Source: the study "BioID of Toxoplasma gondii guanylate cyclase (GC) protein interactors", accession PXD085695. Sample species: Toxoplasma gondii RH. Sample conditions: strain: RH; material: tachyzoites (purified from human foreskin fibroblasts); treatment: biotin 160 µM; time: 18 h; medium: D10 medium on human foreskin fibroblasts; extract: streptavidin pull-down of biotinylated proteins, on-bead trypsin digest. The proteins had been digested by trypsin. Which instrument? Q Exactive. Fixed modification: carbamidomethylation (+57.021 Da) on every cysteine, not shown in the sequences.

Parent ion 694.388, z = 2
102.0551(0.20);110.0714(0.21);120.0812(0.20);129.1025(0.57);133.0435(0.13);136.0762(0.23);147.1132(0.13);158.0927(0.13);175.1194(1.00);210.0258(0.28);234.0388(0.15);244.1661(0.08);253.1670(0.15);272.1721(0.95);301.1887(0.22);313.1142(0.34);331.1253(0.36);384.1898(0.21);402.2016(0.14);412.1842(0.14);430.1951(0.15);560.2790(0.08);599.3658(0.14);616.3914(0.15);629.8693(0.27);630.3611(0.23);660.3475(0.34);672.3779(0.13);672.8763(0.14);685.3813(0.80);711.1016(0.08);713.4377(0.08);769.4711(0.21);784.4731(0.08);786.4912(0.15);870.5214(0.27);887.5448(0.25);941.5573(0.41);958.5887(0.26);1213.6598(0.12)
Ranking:
#1 ESNVATAVTALRR (firm)
Mods: none
Matched intensity: 54%
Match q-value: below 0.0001
Source protein: 60S ribosomal protein L10, putative (BN1205_082480, B9PTX0)
Protein's organism: Toxoplasma gondii
Observed mass: 1386.761 Da
Fragment annotation:
102.0551 → a1
158.0927 → y1-NH3
175.1194 → y1
313.1142 → b3-H2O
331.1253 → b3
402.2016 → a4
412.1842 → b4-H2O
430.1951 → b4
599.3658 → y5-NH3
616.3914 → y5
629.8693 → y12²⁺
685.3813 → precursor-H2O²⁺
769.4711 → y7-NH3
786.4912 → y7
870.5214 → y8-NH3
887.5448 → y8
941.5573 → y9-NH3
958.5887 → y9
1213.6598 → b12